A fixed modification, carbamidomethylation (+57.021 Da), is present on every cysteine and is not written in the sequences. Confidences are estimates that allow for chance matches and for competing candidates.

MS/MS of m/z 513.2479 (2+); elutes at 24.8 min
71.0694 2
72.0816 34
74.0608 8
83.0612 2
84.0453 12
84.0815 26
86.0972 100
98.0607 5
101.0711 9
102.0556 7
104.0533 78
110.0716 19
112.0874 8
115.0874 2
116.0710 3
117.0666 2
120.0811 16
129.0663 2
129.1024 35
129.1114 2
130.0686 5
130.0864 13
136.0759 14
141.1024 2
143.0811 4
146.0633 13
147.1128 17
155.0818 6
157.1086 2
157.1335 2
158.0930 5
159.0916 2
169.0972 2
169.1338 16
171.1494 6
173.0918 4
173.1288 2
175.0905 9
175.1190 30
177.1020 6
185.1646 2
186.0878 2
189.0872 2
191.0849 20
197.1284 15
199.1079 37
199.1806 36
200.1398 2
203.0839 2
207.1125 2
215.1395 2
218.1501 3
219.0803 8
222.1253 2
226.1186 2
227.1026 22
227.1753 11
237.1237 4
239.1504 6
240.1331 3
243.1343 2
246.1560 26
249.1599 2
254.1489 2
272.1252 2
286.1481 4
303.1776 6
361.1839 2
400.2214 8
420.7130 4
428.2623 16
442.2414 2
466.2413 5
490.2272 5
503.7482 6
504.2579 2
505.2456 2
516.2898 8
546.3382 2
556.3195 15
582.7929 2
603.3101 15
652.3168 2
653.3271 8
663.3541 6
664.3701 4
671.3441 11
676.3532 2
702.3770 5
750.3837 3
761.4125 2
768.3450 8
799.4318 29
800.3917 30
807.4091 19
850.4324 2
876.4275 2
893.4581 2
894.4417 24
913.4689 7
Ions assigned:
72.0816: V immonium
84.0453: Q-17 immonium
101.0711: Q immonium
104.0533: M immonium
112.0874: R-17 immonium
120.0811: F immonium
157.1086: y1-18
158.0930: y1-17
175.1190: y1
191.0849: a2
219.0803: b2
286.1481: y2-17
303.1776: y2
361.1839: FNV internal
516.2898: y4
663.3541: y5
750.3837: y6
807.4091: y7
876.4275: y8-18
894.4417: y8
Candidate sequences:
#1 MSGSFNVQR (very strong)
Calculated mass: 1024.4760 Da | Precursor error: +5.1 ppm | Share of listed intensity explained: 29% | Backbone bonds with an ion: 7 of 8 | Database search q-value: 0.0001 | Species: Myxococcus xanthus | Stretches of unproven order: N6-V7
Likely interfering peptide: LLEDQPGVR/2 at m/z 513.78, with b2 227.1753, y4 428.2623, y5 556.3195, y6 671.3441, y7 800.3917, y8 913.4689

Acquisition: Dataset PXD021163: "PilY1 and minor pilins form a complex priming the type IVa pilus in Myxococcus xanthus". The analysed material came from Myxococcus xanthus DK 1622. Sample conditions: strain: DK1622 derivative. enzyme=trypsin. The measurements were made on Q Exactive.